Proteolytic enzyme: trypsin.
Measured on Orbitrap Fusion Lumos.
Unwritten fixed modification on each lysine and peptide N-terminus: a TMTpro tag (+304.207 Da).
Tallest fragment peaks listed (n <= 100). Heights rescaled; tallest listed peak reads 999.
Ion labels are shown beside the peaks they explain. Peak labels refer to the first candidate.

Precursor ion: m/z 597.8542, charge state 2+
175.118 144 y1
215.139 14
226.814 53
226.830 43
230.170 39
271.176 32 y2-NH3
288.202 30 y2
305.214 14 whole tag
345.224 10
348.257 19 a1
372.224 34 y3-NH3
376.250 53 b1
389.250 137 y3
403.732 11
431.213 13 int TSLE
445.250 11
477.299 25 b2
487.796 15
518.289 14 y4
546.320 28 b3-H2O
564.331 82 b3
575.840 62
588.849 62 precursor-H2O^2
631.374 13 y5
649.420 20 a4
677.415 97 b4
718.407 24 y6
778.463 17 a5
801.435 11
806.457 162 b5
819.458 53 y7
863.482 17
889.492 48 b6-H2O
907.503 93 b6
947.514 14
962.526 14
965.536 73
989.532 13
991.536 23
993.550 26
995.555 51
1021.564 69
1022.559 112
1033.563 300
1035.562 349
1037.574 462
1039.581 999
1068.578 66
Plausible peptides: {"ATSLETLR": 0.99}
Modified residues: only the fixed ones; Chemical formula: C45[13C]7H92N12[15N]2O17; Monoisotopic mass: 1193.6940 Da; Precursor mass error: -0.2 ppm; Bond coverage: 7 of 7